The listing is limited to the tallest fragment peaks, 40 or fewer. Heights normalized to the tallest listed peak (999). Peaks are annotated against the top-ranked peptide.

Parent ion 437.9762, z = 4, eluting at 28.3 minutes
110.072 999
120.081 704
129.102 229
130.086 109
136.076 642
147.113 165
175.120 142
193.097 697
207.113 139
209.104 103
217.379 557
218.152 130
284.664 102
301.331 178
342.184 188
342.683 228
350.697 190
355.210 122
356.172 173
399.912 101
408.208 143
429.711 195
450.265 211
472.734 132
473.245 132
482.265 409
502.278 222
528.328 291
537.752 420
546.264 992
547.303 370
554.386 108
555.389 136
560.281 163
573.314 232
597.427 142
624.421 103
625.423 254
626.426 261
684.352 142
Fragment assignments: 147.113 -> y1 +K, 218.152 -> y2 +A, 355.210 -> y3 +H, 502.278 -> y4 +F, 573.314 -> y5 +A, 408.208 -> y7++ +NQ, 129.102 -> y1-H2O, 130.086 -> y1-NH3, 684.352 -> y6-NH3, 342.683 -> y6-NH3++, 284.664 -> b5-H2O++, 356.172 -> int(AFH), 473.245 -> int(TRSQ), 110.072 -> Imm-H, 120.081 -> Imm-F
Top hit: LTRSQSFNNQAFHAK
ID confidence: 90%
Formula: C76H117N25O23
Precursor mass error: +0.2 ppm
From protein: Serine/threonine-protein phosphatase 4 regulatory subunit 4 (Ppp4r4, Q8C0Y0)
Location: 772-786
Measured neutral mass: 1747.876 Da

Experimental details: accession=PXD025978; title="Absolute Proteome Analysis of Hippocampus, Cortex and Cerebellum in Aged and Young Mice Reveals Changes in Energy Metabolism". Sample source (organism): Mus musculus. Conditions of this sample: strain: C57BL/10J; extract: SDS lysate, MED FASP LysC and trypsin digest. Digestion protease: trypsin. The spectra come from Q Exactive HF, and fragmentation was by HCD.